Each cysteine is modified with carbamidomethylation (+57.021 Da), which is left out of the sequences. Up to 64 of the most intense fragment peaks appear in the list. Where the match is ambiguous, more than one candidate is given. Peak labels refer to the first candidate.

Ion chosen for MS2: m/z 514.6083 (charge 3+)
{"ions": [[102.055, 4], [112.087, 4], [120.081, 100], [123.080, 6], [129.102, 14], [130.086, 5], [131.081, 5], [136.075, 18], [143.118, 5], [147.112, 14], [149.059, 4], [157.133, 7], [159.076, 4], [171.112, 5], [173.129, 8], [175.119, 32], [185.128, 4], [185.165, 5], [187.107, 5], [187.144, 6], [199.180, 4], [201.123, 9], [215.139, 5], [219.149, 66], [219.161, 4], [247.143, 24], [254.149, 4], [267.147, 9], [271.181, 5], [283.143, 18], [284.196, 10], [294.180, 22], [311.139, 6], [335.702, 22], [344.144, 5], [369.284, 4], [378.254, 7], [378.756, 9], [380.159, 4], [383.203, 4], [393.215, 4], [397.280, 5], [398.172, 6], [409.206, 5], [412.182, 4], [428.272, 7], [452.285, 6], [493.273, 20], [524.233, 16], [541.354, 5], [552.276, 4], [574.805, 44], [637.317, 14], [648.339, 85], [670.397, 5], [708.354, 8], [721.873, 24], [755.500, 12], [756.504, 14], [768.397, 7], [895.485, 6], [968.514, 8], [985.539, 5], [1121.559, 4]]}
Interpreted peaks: 102.055 (imm E) | 112.087 (imm R-NH3) | 120.081 (imm F) | 136.075 (imm Y) | 173.129 (internal-SI-CO) | 175.119 (y1) | 201.123 (internal-SI) | 219.149 (a2) | 247.143 (b2) | 271.181 (y4^2) | 283.143 (internal-FY-CO) | 311.139 (internal-FY) | 335.702 (y5^2) | 380.159 (internal-FYS-H2O) | 393.215 (y6^2) | 398.172 (internal-FYS) | 428.272 (y3) | 493.273 (y8^2) | 541.354 (y4) | 574.805 (y9^2) | 648.339 (y10^2) | 670.397 (y5) | 721.873 (y11^2) | 768.397 (y6-NH3) | 968.514 (y8-NH3) | 985.539 (y8)
ID: VFFYSIDELPRR [very strong, 99%]
Chemical formula: C73H108N18O19 | Calculated mass: 1540.8038 Da | Precursor mass error: -0.5 ppm | Cleavages seen: 9 of 11 | Observed mass: 1540.803 Da | Stretches of unproven order: S5-I6, P10-R11

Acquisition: The material is from Stylophora pistillata. Sample conditions: material: skeleton (cleaned skeletal powder); treatment: BS3 cross-linking; extract: EDTA-insoluble skeletal organic matrix. Digestion was done with trypsin. Instrument used: Q Exactive HF.